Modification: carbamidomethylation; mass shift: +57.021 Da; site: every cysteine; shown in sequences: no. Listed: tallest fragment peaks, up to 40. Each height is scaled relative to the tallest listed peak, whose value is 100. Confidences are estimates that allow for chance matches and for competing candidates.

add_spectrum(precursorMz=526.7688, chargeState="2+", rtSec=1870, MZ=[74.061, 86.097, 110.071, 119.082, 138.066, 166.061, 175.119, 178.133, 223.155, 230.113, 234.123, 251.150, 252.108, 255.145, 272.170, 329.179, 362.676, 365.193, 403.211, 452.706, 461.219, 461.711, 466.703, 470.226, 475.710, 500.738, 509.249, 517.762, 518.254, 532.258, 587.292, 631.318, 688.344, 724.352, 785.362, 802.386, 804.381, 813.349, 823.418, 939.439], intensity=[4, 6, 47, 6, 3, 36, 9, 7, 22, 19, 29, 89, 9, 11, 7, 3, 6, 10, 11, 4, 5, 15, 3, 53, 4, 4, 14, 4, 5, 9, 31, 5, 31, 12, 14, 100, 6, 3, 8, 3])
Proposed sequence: LHNGVEMPR
Reliability: high
Could also be: none close
Molecular formula: C44H73N15O13S
Share of listed intensity explained: 69%
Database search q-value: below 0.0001
Neutral mass: 1051.523 Da
Residues the ladder does not order: none
Labelled peaks: 86.097 imm. L/I; 110.071 imm. H; 175.119 y1; 223.155 a2; 251.150 b2; 252.108 HN internal; 255.145 y2-NH3; 272.170 y2; 365.193 b3; 403.211 y3; 461.219 y8-H2O²⁺; 461.711 y8-NH3²⁺; 470.226 y8²⁺; 517.762 prec-H2O²⁺; 518.254 prec-NH3²⁺; 532.258 y4; 631.318 y5; 688.344 y6; 785.362 y7-NH3; 802.386 y7; 939.439 y8

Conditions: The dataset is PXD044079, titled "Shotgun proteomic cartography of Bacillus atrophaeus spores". Sample source (organism): Bacillus atrophaeus ATCC 9372. Experimental condition: strain: ATCC 9372; material: spores; extract: SDS-PAGE single band, trypsin digest. For digestion, trypsin was used. Instrument used: Q Exactive HF.